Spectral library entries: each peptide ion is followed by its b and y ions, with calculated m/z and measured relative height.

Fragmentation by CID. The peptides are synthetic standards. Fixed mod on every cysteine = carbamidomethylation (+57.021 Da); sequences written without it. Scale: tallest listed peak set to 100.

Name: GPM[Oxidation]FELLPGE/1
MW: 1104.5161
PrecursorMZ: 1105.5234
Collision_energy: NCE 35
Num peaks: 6
449.185 1 b4+
578.228 3 b5+
691.312 11 b6+
804.396 100 b7+
901.449 2 b8+
958.470 3 b9+

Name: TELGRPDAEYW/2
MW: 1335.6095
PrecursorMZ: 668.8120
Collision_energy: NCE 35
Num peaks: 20
205.097 23 y1+
231.098 13 b2+
344.182 6 b3+
368.160 58 y2+
401.203 1 b4+
485.235 2 b9++
497.203 6 y3+
553.767 23 y9++
557.304 60 b5+
566.767 65 b10++
568.240 10 y4+
618.288 2 y10++
769.384 9 b7+
780.320 32 y6+
840.421 13 b8+
936.421 4 y7+
969.464 79 b9+
993.442 19 y8+
1106.526 27 y9+
1132.527 100 b10+

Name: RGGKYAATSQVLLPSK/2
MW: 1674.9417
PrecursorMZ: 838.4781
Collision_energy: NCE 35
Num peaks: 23
331.198 35 y3+
399.246 1 b4+
444.282 9 y4+
510.765 2 b10++
557.366 5 y5+
557.827 4 y11++
560.299 4 b11++
562.310 3 b5+
616.841 11 b12++
633.347 4 b6+
656.434 3 y6+
673.383 11 b13++
704.384 4 b7+
765.425 3 b15++
784.493 1 y7+
805.432 4 b8+
871.525 2 y8+
972.572 2 y9+
1020.522 4 b10+
1043.609 1 y10+
1119.591 11 b11+
1232.675 20 b12+
1345.759 100 b13+

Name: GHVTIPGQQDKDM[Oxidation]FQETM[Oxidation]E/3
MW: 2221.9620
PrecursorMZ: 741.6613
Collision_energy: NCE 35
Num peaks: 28
294.156 3 b3+
295.096 11 y2+
395.204 3 b4+
396.144 16 y3+
459.743 2 b9++
508.288 19 b5+
525.186 9 y4+
581.304 3 b11++
595.739 2 y9++
638.818 8 b12++
653.245 13 y5+
712.335 19 b13++
717.282 3 y11++
781.311 1 y12++
785.870 40 b14++
790.421 3 b8+
800.313 8 y6+
849.899 87 b15++
858.348 28 y14++
914.890 100 y15++
918.479 2 b9+
947.349 8 y7+
965.414 77 y16++
1014.948 4 y17++
1033.506 2 b10+
1038.462 37 b18++
1062.375 4 y8+
1305.497 1 y10+

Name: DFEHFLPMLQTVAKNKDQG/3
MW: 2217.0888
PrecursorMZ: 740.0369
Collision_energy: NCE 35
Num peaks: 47
263.103 3 b2+
319.125 3 y3+
345.182 1 y6++
380.701 7 y7++
392.145 2 b3+
395.182 2 b6++
430.235 8 y8++
443.708 9 b7++
447.220 4 y4+
480.759 7 y9++
509.229 13 b8++
529.204 22 b4+
544.788 7 y10++
561.263 24 y5+
565.771 14 b9++
601.330 10 y11++
629.800 7 b10++
666.851 13 y12++
676.273 42 b5+
680.324 33 b11++
689.358 29 y6+
715.377 85 y13++
729.858 2 b12++
760.395 47 y7+
765.376 3 b13++
771.919 79 y14++
789.357 63 b6+
829.424 3 b14++
845.453 100 y15++
859.463 24 y8+
886.409 12 b7+
913.983 51 y16++
950.493 21 b16++
960.511 35 y9+
978.504 11 y17++
1008.006 39 b17++
1017.450 37 b8+
1052.038 2 y18++
1072.036 4 b18++
1088.569 5 y10+
1130.534 32 b9+
1201.654 3 y11+
1258.593 7 b10+
1359.640 2 b11+
1429.747 2 y13+
1458.709 1 b12+
1529.746 2 b13+

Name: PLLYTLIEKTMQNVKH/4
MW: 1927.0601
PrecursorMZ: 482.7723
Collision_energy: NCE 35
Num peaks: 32
156.077 8 y1+
211.144 18 b2+
249.145 11 y4++
324.228 11 b3+
329.180 1 y8+++
378.695 3 y6++
383.240 2 y3+
409.889 20 y10+++
429.219 13 y7++
447.583 21 y11+++
487.292 2 b4+
493.266 9 y8++
497.283 3 y4+
535.620 28 y13+++
536.326 3 b9++
557.787 53 y9++
573.315 100 y14+++
586.850 2 b10++
588.339 14 b5+
591.671 4 b15+++
611.010 30 y15+++
614.329 71 y10++
625.342 2 y5+
670.871 21 y11++
701.423 16 b6+
716.399 1 b12++
721.395 58 y12++
756.382 1 y6+
773.421 5 b13++
802.927 21 y13++
814.507 3 b7+
857.430 3 y7+